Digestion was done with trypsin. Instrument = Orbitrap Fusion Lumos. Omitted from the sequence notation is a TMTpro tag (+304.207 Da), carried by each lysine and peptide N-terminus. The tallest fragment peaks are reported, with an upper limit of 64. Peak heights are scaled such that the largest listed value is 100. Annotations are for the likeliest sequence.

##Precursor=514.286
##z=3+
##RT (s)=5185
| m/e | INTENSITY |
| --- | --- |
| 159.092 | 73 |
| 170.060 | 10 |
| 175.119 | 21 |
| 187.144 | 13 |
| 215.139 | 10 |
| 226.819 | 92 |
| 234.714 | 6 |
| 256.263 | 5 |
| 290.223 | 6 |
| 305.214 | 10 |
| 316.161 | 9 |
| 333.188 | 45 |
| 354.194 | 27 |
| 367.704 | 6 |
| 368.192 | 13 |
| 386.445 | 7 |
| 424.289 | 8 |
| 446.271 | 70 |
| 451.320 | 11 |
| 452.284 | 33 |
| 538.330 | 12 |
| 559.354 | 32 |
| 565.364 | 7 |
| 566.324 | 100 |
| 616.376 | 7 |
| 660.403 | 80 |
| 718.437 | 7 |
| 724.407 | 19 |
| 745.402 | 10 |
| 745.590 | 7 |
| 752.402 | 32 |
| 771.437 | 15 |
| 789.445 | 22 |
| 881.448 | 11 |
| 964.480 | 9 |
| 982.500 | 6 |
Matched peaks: y1+ = 175.119; y3+ = 333.188; y4+ = 446.271; y5+ = 559.354; y6+ = 660.403; y7+ = 789.445; b1+ = 452.284; b2+ = 566.324; b3+ = 752.402; b4+ = 881.448; b5+ = 982.500; y3-NH3+ = 316.161; y7-H2O+ = 771.437; b5-H2O+ = 964.480; a1+ = 424.289; a2+ = 538.330; a3+ = 724.407; int TL-CO = 187.144; int TL = 215.139; immonium W = 159.092; whole tag = 305.214
Top hit: FNWETLIASR
Estimated confidence: 0.99
Runners-up: n/a
Mods: only the fixed ones
Chemical formula: C65[13C]7H110N16[15N]2O19
Backbone bonds with an ion: 8 of 9
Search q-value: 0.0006
Neutral mass: 1539.836 Da
Order taken from the database: A8-S9